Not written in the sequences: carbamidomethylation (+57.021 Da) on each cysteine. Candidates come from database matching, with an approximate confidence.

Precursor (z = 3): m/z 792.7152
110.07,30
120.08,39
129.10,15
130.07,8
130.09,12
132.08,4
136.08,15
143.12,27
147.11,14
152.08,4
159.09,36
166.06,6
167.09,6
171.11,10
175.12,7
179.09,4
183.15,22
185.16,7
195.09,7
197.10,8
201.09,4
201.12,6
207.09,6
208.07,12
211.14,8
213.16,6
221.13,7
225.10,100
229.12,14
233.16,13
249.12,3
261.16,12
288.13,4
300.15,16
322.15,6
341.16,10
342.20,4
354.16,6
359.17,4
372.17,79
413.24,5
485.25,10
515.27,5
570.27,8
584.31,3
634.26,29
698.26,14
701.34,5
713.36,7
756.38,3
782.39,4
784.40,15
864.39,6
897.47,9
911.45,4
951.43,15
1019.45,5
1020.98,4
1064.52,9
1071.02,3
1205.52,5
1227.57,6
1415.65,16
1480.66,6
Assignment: SHFIVEALPIWTFHPM(+15.99)CM(+15.99)K
Probability correct: 98%
PTMs: oxidation on M16 and oxidation on M18; Calculated mass: 2375.1265 Da; Error: -1.1 ppm; Explained intensity: 73%; Bonds covered: 8 of 18; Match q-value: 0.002; Source protein: Methylsterol monooxygenase (DASC09_033290, A0AAV5QMX2); Position in protein: 122-140; Observed mass: 2375.124 Da
Ions assigned:
  147.11 y1
  698.26 y5
  225.10 b2
  372.17 b3
  485.25 b4
  584.31 b5
  713.36 b6
  784.40 b7
  129.10 y1-H2O
  130.09 y1-NH3
  634.26 y5-CH4SO
  1019.45 y8-CH4SO
  1205.52 y9-CH4SO
  1415.65 y11-CH4SO
  207.09 b2-H2O
  354.16 b3-H2O
  197.10 a2
  183.15 int LP-CO
  185.16 int IV-CO
  201.09 int EA
  201.12 int VE-CO
  211.14 int LP
  213.16 int IV
  221.13 int TF-CO
  229.12 int VE
  233.16 int FI-CO
  249.12 int TF
  261.16 int FI
  288.13 int WT
  300.15 int VEA
  342.20 int IVE
  413.24 int IVEA
  110.07 immonium H
  120.08 immonium F
  159.09 immonium W

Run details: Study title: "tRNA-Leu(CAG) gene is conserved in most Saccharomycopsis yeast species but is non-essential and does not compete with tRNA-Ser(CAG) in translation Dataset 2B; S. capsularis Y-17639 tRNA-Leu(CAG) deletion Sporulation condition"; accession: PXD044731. Sample source (organism): Saccharomycopsis capsularis. Conditions of this sample: strain: NRRL Y-17639; genotype: tRNA-Leu(CAG) deletion; material: cells; treatment: sporulation condition; medium: YM agar; time: 24 days at 25 °C. Digestion protease: trypsin. Spectra were acquired on Q Exactive. Peaks come from MaxQuant's processed lists, in which most multiply charged fragments are given as 1+.